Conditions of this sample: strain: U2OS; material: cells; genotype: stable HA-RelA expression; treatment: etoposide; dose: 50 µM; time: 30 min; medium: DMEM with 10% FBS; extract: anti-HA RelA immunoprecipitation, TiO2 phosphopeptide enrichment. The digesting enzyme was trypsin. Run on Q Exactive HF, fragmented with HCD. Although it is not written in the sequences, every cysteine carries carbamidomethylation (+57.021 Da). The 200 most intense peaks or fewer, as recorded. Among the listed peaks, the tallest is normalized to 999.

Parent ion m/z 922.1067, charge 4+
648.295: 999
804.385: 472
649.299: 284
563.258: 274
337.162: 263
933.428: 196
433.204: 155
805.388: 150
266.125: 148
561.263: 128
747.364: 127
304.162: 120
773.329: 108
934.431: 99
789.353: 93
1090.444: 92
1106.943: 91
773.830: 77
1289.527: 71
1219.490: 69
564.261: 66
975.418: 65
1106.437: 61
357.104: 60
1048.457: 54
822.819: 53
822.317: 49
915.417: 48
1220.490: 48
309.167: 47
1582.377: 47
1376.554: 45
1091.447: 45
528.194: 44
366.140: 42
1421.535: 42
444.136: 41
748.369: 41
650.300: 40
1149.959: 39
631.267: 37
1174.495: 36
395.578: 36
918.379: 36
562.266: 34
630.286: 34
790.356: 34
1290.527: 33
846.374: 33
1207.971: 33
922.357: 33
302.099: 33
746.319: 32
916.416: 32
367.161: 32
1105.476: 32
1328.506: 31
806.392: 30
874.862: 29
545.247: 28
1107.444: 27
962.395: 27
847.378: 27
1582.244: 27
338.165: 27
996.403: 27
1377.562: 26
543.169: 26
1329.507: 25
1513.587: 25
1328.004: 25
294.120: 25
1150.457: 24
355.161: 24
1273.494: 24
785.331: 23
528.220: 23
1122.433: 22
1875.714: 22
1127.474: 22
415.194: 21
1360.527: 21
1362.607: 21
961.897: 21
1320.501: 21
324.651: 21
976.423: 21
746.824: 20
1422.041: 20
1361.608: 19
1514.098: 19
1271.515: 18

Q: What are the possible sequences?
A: AHGAPEPEGEDEKSGPCSSSSDSDS[Phospho]GDEGVSQEER 0.95

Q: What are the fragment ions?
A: 304.162 [y2], 433.204 [y3], 561.263 [y4], 648.295 [y5], 324.651 [y5++], 747.364 [y6], 804.385 [y7], 933.428 [y8], 1048.457 [y9], 1105.476 [y10], 266.125 [b3], 337.162 [b4], 563.258 [b6], 789.353 [b8], 846.374 [b9], 975.418 [b10], 1090.444 [b11], 1219.490 [b12], 746.319 [b15++], 874.862 [b17++], 918.379 [b18++], 961.897 [b19++], 1106.437 [b22++], 1149.959 [b23++], 415.194 [y3-H2O], 630.286 [y5-H2O], 631.267 [y5-NH3], 915.417 [y8-H2O], 1174.495 [y11-H3PO4], 1289.527 [y12-H3PO4], 1376.554 [y13-H3PO4], 545.247 [b6-H2O], 996.403 [b20-H2O++], 1328.004 [b27-H3PO4++], 309.167 [a4], 302.099 [int. GED], 355.161 [int. GAPE], 528.194 [int. PEGED], 338.165 [b4 isotope], 562.266 [y4 isotope], 564.261 [b6 isotope], 649.299 [y5 isotope], 650.300 [y5 2nd isotope], 746.824 [b15++ isotope], 748.369 [y6 isotope], 790.356 [b8 isotope], 805.388 [y7 isotope], 806.392 [y7 2nd isotope], 847.378 [b9 isotope], 916.416 [y8-H2O isotope], 934.431 [y8 isotope], 962.395 [b19++ isotope], 976.423 [b10 isotope], 1091.447 [b11 isotope], 1106.943 [b22++ isotope], 1107.444 [b22++ 2nd isotope], 1150.457 [b23++ isotope], 1220.490 [b12 isotope], 1290.527 [y12-H3PO4 isotope], 1328.506 [b27-H3PO4++ isotope], 1377.562 [y13-H3PO4 isotope]

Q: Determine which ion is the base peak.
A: What appears at m/z 648.295 is y5, namely the last 5 residues (SQEER), charge 1+.

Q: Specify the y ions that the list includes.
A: y2, y3, y4, y5, y6, y7, y8, y9 and y10.

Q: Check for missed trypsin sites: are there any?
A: Missed sites: 1, after K13.

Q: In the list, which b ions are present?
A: b3, b4, b6, b8, b9, b10, b11, b12, b15, b17, b18, b19, b22 and b23.